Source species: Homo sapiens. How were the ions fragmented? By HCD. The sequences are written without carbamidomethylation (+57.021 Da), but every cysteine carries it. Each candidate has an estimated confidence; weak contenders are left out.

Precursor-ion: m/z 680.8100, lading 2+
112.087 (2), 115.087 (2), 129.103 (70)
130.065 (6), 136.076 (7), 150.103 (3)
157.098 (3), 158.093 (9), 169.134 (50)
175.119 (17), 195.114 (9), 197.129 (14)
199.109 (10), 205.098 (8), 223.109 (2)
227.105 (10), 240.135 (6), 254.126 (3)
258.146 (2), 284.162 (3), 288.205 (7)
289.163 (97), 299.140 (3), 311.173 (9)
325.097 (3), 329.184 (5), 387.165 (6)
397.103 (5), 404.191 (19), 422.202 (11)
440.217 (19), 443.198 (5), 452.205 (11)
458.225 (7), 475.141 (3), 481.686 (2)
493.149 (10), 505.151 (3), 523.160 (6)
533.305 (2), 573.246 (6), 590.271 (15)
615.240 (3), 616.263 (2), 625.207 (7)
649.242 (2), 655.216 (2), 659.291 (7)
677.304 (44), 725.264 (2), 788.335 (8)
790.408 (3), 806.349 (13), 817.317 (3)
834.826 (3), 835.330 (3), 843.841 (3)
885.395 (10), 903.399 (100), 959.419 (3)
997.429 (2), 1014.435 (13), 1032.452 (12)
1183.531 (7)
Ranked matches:
* EAKEPESWDGGR | 98%
Calculated monoisotopic mass: 1359.6055 Da | Precursor error: -0.0 ppm | Matched intensity: 63%
Identified fragments:
m/z 112.09: immonium R-NH3
m/z 158.09: y1-NH3
m/z 175.12: y1
m/z 199.11: int(EP-CO)
m/z 227.11: int(EP)
m/z 240.14: int(KE-H2O)
m/z 258.15: int(KE)
m/z 289.16: y3
m/z 311.17: b3-H2O
m/z 329.18: b3
m/z 387.17: y4-NH3
m/z 404.19: y4
m/z 440.22: b4-H2O
m/z 443.20: y8-H2O 2+
m/z 452.21: y8 2+
m/z 458.23: b4
m/z 573.25: y5-NH3
m/z 590.27: y5
m/z 615.24: int(PESWD)
m/z 659.29: y6-H2O
m/z 677.30: y6
m/z 788.34: y7-H2O
m/z 806.35: y7
m/z 885.40: y8-H2O
m/z 903.40: y8
m/z 1014.44: y9-H2O
m/z 1032.45: y9